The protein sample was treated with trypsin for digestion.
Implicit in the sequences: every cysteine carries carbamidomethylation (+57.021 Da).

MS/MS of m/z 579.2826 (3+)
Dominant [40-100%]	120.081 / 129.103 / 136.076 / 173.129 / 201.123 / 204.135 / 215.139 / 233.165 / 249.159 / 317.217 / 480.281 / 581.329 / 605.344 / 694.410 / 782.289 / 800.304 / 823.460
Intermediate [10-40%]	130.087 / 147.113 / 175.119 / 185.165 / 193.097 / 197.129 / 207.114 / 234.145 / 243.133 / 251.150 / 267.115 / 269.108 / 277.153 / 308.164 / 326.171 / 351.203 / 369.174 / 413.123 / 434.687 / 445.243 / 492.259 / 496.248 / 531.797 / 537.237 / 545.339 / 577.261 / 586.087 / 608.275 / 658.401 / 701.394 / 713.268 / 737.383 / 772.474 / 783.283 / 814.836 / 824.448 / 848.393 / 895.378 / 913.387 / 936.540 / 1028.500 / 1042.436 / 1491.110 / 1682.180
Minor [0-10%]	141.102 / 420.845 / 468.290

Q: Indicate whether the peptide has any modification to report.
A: No, nothing to report.

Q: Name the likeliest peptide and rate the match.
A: MHSQNDSLEITYLGK, probability 0.99

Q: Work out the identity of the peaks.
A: y1-H2O (129.10) | y1-NH3 (130.09) | immonium Y (136.08) | y1 (147.11) | internal-SL-CO (173.13) | internal-IT-H2O (197.13) | internal-SL (201.12) | y2 (204.14) | internal-IT (215.14) | internal-LE (243.13) | internal-YL-CO (249.16) | b2 (269.11) | internal-YL (277.15) | y3 (317.22) | y4 (480.28) | y5 (581.33) | y6 (694.41) | b6 (713.27) | b7-H2O (782.29) | b7-NH3 (783.28) | b7 (800.30) | y7 (823.46) | b8-H2O (895.38) | b8 (913.39) | y8 (936.54) | b9 (1042.44)

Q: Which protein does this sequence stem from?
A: Uncharacterized protein (F7218_05855, A0A0L0Q6R1, Helicobacter pylori), residues 1 to 15.